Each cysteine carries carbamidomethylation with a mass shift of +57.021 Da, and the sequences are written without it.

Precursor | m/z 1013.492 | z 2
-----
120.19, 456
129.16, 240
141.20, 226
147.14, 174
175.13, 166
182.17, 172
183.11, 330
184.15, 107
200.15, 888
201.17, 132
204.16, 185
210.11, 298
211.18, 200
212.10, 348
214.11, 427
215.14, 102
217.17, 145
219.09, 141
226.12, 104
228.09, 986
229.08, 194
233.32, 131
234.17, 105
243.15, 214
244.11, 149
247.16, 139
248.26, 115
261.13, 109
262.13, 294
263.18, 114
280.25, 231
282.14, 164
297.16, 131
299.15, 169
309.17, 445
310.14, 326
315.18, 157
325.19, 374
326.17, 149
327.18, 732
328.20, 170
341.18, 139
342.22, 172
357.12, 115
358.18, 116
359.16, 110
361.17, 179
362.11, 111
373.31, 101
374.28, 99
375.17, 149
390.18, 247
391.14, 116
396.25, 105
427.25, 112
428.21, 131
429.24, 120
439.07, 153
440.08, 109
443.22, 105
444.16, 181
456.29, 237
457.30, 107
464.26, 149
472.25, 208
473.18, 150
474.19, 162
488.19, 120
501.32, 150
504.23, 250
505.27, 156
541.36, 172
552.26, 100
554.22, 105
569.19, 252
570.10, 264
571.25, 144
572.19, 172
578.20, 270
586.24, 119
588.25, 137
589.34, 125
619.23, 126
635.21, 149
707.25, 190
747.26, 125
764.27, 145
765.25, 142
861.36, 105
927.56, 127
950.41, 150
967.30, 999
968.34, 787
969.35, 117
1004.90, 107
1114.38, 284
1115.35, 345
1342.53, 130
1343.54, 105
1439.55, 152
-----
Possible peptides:
- QVVFNPNLFPYENMEGK (prob. 0.99)
Monoisotopic mass: 2024.9666 Da
Cleavages seen: 11 of 16
Peak labels: 147.14 y1 +K, 204.16 y2 +G, 464.26 y4 +ME, 578.20 y5 +N, 707.25 y6 +E, 967.30 y8 +PY, 1114.38 y9 +F, 228.09 b2 +QV, 327.18 b3 +V, 474.19 b4 +F, 588.25 b5 +N, 210.11 b2-18, 309.17 b3-18, 456.29 b4-18, 200.15 a2, 299.15 a3, 120.19 immonium F, 968.34 y8 M+1

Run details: Sample origin: Salmonella phage SPN3US. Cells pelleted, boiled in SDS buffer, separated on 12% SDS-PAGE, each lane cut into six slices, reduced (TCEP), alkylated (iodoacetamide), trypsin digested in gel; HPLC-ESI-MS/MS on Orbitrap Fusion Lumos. The sample: material: cells; medium: M9CA medium with glucose. The proteins underwent trypsin digestion. Acquisition was done on Orbitrap Fusion Lumos. The fragment scans are low resolution (about ±0.5 m/z).